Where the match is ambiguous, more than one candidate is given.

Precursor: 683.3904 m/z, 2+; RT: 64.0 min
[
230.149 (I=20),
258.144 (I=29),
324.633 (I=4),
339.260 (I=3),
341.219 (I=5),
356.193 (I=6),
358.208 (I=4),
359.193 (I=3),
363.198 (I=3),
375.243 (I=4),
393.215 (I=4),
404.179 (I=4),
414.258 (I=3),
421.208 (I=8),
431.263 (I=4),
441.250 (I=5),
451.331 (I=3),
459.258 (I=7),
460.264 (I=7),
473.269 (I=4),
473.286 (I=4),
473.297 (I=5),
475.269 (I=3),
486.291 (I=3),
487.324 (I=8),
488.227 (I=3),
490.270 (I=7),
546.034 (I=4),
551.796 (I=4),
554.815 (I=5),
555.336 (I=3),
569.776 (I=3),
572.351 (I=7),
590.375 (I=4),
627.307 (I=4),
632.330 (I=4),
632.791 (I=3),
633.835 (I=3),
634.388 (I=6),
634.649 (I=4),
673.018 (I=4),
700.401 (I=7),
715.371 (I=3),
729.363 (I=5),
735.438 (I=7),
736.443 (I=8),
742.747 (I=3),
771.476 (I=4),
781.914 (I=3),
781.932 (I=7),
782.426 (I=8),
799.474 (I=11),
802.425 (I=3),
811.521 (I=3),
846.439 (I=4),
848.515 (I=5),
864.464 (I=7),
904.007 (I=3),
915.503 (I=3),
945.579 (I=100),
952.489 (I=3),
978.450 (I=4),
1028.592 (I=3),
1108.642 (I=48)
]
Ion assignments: 487.324 (y4), 634.388 (y5), 735.438 (y6), 848.515 (y7), 945.579 (y8), 473.297 (y8++), 1108.642 (y9), 554.815 (y9++), 258.144 (b2), 421.208 (b3), 230.149 (a2), 393.215 (a3), 341.219 (int IQV), 459.258 (int PLTF), 700.401 (int PLTFIQ)
Best candidate: [Carbamidomethyl]-SLYPLTFIQVK 0.50
Neutral mass: 1364.766 Da

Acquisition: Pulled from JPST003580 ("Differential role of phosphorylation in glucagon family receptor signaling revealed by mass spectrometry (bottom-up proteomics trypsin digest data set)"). Organism(s): Homo sapiens. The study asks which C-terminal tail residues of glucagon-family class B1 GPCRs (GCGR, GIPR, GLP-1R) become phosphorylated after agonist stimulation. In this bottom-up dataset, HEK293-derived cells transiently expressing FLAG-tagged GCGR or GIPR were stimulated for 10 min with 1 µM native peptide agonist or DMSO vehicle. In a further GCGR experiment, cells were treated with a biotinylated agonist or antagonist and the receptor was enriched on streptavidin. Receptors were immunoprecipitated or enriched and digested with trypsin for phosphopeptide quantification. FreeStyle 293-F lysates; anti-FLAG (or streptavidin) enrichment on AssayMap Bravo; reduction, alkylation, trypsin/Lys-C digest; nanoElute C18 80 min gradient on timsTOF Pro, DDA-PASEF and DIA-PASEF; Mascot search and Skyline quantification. Digestion was done with trypsin.